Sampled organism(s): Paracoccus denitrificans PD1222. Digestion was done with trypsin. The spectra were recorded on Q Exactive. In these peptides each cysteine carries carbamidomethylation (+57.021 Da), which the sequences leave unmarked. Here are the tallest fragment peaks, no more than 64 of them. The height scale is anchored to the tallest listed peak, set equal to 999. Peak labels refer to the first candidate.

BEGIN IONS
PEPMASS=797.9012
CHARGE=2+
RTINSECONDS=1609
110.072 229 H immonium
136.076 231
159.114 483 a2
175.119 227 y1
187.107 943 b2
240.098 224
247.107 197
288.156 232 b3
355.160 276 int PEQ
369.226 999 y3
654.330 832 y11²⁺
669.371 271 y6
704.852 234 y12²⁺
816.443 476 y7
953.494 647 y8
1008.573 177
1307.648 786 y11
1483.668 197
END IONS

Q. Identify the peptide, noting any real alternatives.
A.
* SVTPEQHFTQAPPR - near certain, 99%

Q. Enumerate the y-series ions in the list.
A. y1, y3, y6, y7, y8, y11 and y12.

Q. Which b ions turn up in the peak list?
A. b2 and b3.

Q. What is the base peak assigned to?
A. You are looking at y3 at m/z 369.226, which corresponds to the last 3 residues (PPR), charge 1+.